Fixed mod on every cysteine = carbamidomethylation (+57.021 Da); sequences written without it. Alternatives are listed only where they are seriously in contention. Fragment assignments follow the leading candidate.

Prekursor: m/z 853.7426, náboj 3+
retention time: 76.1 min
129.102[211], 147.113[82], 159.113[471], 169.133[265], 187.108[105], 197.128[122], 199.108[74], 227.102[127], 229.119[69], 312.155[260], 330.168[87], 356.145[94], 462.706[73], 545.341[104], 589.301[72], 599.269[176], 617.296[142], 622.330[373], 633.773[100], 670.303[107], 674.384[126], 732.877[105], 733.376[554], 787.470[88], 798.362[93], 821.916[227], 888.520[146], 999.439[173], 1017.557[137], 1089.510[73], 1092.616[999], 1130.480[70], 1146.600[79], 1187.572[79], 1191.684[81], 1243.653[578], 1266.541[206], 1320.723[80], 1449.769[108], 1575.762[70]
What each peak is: y1 +K = 147.113 | y5 = 545.341 | y6 +E = 674.384 | y7 +L = 787.470 | y8 +T = 888.520 | y9 +E = 1017.557 | y10 +E = 1146.600 | y11 +P = 1243.653 | y11²⁺ = 622.330 | y15 = 1575.762 | b2 +SV = 187.108 | y1-H2O = 129.102 | a2 = 159.113 | internal PVD = 312.155 | internal PEE = 356.145 | internal PVDSAE = 599.269
First choice: SVPVDSAEAQSGGMPEETLENGKVK (probable, 90%)
Molecular formula: C106H175N29O42S
Precursor mass error: -4.3 ppm
Matched intensity: 43%
Bonds covered: 10 of 24
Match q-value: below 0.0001
Protein match: ATP-dependent RNA helicase DDX18 (Ddx18, Q8K363)
Residues: 60-84
Organism: Mus musculus
Precursor neutral mass: 2558.206 Da

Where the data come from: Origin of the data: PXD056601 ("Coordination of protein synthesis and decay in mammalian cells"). Organism: Mus musculus. Enzyme used for proteolysis: trypsin. Mass spectrometer Orbitrap Exploris 480, fragmentation HCD.